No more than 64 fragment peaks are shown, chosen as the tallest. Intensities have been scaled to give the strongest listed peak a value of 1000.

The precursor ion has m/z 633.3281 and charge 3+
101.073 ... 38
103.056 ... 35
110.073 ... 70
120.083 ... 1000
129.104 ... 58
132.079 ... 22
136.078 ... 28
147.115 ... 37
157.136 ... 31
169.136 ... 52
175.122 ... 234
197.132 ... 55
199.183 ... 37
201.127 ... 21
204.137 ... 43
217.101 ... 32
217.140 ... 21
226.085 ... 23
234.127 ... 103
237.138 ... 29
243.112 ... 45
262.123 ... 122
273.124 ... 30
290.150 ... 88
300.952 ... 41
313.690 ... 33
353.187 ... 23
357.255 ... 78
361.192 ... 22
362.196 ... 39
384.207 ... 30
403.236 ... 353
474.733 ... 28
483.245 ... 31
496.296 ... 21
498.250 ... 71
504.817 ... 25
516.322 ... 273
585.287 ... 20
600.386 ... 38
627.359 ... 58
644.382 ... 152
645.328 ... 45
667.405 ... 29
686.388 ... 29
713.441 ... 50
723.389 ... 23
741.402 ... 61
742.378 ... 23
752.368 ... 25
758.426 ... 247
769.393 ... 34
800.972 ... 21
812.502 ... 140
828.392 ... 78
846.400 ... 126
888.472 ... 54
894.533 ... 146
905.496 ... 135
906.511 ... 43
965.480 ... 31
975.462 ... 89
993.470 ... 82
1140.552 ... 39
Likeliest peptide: NFVHFNSFFNQIIDR
Confidence: secure, 99%
Monoisotopic mass: 1896.9271 Da
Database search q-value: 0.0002
Protein: histidine kinase (walK, A0A1D2K437)
Protein positions: 459-473
Measured neutral mass: 1896.962 Da
Stretches of unproven order: N1-F2, N6-S7
Fragment annotation: 101.07: immonium Q, 110.07: immonium H, 120.08: immonium F, 175.12: y1, 234.13: a2, 237.14: int VH, 243.11: int NQ, 262.12: b2, 273.12: y2-NH3, 290.15: y2, 313.69: y5-H2O²⁺, 361.19: b3, 384.21: int FVH, 403.24: y3, 498.25: b4, 516.32: y4, 627.36: y5-NH3, 644.38: y5, 645.33: b5, 741.40: y6-NH3, 758.43: y6, 769.39: y12²⁺, 828.39: b7-H2O, 846.40: b7, 888.47: y7-NH3, 905.50: y7, 965.48: a8, 975.46: b8-H2O, 993.47: b8, 1140.55: b9

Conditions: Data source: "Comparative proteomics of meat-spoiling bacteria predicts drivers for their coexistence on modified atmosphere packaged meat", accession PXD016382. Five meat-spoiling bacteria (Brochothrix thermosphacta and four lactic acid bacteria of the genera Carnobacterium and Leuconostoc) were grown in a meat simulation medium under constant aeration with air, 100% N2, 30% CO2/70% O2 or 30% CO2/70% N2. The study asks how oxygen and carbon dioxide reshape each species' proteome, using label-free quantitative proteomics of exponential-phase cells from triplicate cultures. Experimental condition: material: bacterial cells; medium: meat simulation medium; time: exponential growth phase. The proteins underwent trypsin digestion. Peptides were fragmented with HCD and the spectra were recorded on Q Exactive HF-X.